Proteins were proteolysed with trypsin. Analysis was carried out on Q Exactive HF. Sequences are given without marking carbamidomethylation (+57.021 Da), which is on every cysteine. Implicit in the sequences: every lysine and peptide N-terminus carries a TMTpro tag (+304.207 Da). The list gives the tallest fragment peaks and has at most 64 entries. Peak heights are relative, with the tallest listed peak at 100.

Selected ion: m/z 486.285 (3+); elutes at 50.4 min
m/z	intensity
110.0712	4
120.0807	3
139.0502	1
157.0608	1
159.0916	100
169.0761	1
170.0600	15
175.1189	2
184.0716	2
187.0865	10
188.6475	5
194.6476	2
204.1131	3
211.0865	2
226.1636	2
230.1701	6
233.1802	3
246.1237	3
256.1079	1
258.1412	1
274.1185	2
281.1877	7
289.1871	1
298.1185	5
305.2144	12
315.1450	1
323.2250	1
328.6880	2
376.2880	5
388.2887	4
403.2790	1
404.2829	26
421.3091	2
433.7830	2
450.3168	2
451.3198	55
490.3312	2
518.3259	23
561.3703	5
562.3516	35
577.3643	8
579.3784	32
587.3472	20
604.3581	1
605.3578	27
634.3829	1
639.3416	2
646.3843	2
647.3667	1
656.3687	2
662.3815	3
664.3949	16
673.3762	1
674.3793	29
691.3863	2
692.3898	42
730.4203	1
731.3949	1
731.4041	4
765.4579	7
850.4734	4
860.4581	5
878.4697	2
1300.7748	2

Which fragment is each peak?
451.3198 [y1 +K], 226.1636 [y1 2+], 579.3784 [y2 +Q], 765.4579 [y3 +W], 404.2829 [b1 +V], 518.3259 [b2 +N], 605.3578 [b3 +S], 692.3898 [b4 +S], 878.4697 [b5 +W], 561.3703 [y2-H2O], 562.3516 [y2-NH3], 587.3472 [b3-H2O], 674.3793 [b4-H2O], 860.4581 [b5-H2O], 376.2880 [a1], 490.3312 [a2], 577.3643 [a3], 664.3949 [a4], 850.4734 [a5], 246.1237 [int SW-CO], 256.1079 [int SW-H2O], 274.1185 [int SW], 315.1450 [int WQ], 159.0916 [imm(W)], 305.2144 [intact tag]

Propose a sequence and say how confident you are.
VNSSWQK
Confidence in the match: 99%

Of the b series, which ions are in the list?
b1, b2, b3, b4 and b5.

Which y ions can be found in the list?
y1, y2 and y3.